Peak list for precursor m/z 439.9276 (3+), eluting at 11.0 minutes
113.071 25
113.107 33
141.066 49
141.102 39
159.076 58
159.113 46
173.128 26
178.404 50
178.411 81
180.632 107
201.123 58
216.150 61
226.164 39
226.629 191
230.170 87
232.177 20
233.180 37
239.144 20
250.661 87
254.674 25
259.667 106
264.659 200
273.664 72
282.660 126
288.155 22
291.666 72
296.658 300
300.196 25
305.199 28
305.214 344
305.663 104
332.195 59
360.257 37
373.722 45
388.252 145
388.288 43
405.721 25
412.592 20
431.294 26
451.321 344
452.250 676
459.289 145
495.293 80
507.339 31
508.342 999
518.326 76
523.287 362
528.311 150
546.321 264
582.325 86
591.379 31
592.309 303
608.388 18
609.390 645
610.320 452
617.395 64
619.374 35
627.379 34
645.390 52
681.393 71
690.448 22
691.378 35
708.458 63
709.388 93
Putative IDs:
1. (tmtpro)-M(ox)ASVTGK(tmtpro) (99%)
Modifications: a TMTpro tag on the N-terminus, oxidation on M1 and a TMTpro tag on K7
Elemental formula: C44[13C]14H102N10[15N]4O17S
Monoisotopic mass: 1316.7619 Da
Precursor error: -0.7 ppm
Explained intensity: 67%
Cleavages seen: 6 of 6
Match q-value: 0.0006
Protein: Glycerol-3-phosphate dehydrogenase, mitochondrial (GPD2, P43304)
Protein positions: 511-517
Measured neutral mass: 1316.761 Da
Order taken from the database: none
Peak annotations: y2 = 508.342, b1 = 452.250, y3 = 609.390, b3 = 610.320, b2 = 523.287, y1 = 451.321, intact tag = 305.214, b3-H2O = 592.309, b3-CH4SO = 546.321, b2-CH4SO = 459.289, b4 = 709.388, a3 = 582.325, a2 = 495.293, a4 = 681.393, y4 = 708.458, int AS = 159.076, int VT = 201.123, b4-CH4SO = 645.390, int AS-H2O = 141.066, y1^2+ = 226.164, b4-H2O = 691.378, y3-H2O = 591.379, y3^2+ = 305.199, int VT-CO = 173.128, y2^2+ = 254.674, int SVT = 288.155, y4-H2O = 690.448

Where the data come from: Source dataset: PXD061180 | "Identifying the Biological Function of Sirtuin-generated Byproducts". The sample derives from Homo sapiens. Conditions of this sample: strain: HCT116; material: cell lysate; extract: soluble fraction after 48-58 °C heat gradient; multiplexed treatments: water control, O-acetyl-ADP-ribose, ADP-ribose, nicotinamide, NAD, AMP (1 mM each). The protease here was trypsin. Spectra were recorded on Orbitrap Fusion Lumos using HCD fragmentation.